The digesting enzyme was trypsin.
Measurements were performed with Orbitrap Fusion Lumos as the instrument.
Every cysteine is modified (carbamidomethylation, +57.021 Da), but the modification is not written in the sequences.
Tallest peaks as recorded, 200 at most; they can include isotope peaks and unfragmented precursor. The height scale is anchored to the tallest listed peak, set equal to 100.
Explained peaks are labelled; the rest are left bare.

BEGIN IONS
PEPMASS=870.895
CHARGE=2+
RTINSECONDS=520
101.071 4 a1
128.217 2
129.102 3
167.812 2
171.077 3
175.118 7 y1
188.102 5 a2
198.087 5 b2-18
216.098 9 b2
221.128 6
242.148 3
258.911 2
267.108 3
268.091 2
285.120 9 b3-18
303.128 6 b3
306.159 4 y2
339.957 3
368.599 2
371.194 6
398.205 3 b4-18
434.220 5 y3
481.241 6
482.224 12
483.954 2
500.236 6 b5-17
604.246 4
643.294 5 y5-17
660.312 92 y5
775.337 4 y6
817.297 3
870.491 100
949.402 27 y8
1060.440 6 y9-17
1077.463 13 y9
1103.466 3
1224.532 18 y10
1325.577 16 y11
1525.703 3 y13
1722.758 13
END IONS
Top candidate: QSSLTFQSSDPEQMR (very strong)
Molecular formula: C71H113N21O28S | Monoisotopic mass: 1739.7785 Da | Share of listed intensity explained: 58% | Backbone bonds with an ion: 11 of 14